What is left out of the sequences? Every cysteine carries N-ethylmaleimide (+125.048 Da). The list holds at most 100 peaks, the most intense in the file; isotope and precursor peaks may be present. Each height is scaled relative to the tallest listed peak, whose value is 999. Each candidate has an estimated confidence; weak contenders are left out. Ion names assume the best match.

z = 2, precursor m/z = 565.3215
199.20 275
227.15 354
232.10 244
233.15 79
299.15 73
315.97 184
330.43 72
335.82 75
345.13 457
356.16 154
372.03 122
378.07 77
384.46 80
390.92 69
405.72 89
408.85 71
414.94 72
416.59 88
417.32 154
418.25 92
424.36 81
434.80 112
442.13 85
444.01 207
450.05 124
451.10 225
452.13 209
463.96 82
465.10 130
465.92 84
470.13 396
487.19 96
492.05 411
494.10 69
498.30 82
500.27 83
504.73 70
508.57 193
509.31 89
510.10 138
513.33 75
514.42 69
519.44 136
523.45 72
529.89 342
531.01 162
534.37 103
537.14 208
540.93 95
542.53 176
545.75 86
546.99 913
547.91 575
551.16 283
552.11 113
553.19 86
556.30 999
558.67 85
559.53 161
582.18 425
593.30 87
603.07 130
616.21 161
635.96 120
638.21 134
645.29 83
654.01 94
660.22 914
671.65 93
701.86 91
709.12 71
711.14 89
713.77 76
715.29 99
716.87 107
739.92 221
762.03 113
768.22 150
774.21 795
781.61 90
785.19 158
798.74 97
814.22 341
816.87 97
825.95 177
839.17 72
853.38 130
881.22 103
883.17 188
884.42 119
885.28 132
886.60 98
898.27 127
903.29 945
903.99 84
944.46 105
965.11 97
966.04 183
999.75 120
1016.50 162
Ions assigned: 199.20 = a2, 227.15 = b2, 232.10 = y2, 330.43 = y6 2+, 345.13 = y3, 356.16 = b3, 442.13 = a4, 470.13 = b4, 492.05 = y4, 556.30 = precursor-H2O 2+, 638.21 = b6, 660.22 = y6, 768.22 = b7-NH3, 774.21 = y7, 785.19 = b7, 898.27 = b8, 903.29 = y8, 1016.50 = y9
Candidates, best first:
1) LLENPAFLGR - 99%
Molecular formula: C52H84N14O14
Theoretical neutral mass: 1128.6291 Da
Precursor neutral mass: 1128.628 Da
Stretches of unproven order: P5-A6, G9-R10

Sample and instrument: Enzymatic digestion was performed using trypsin. Fragmentation: CID; instrument: Orbitrap Fusion Lumos. Expect fragment mass errors of up to 0.5 m/z.